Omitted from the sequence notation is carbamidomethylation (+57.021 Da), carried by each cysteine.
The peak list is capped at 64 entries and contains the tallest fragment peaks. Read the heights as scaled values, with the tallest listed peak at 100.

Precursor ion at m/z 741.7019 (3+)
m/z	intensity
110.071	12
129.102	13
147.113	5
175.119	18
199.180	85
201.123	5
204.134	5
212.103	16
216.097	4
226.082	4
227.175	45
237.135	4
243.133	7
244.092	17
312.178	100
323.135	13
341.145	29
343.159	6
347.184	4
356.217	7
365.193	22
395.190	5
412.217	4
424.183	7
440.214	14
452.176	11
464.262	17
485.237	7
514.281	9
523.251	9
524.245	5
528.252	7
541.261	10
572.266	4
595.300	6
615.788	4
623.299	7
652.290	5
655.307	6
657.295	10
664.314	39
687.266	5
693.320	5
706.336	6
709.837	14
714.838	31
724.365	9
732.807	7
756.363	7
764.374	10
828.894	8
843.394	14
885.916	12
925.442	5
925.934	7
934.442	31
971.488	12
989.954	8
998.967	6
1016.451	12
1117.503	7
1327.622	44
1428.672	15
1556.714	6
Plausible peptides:
1. IIEPNEVTPSGDKSVETDHR	99%
Modified residues: none
Elemental formula: C93H151N27O36
Cleavages seen: 15 of 19
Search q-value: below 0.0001
Source protein: Xaa-Pro aminopeptidase 1 (Xpnpep1, Q3UE92)
Location: 24-43
Measured neutral mass: 2222.084 Da
Residues whose order the peaks leave open: S10-D12, T17-D18
Peak assignments:
H immonium: 110.07
y1: 175.12
a2: 199.18
internal-VT: 201.12
internal-PN: 212.10
internal-NE-CO: 216.10
internal-NE-H2O: 226.08
b2: 227.18
internal-IE: 243.13
internal-NE: 244.09
y2: 312.18
internal-EPN-H2O: 323.14
internal-EPN: 341.15
internal-NEV: 343.16
b3: 356.22
internal-PNEV: 440.21
internal-PSGDK: 485.24
y4: 528.25
internal-PNEVT: 541.26
internal-PSGDKS: 572.27
y11(2+): 615.79
y17(3+): 623.30
y12-H2O(2+): 655.31
y5: 657.30
y12(2+): 664.31
y13(2+): 714.84
y6: 756.36
y14(2+): 764.37
y15(2+): 828.89
y7: 843.39
y16(2+): 885.92
y17-H2O(2+): 925.44
y17-NH3(2+): 925.93
y17(2+): 934.44
y8: 971.49
y18-H2O(2+): 989.95
y18(2+): 998.97
y12: 1327.62
y13: 1428.67

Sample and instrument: Sample origin: Mus musculus. Digestion: trypsin. Recorded with HCD fragmentation (instrument: Orbitrap Exploris 480).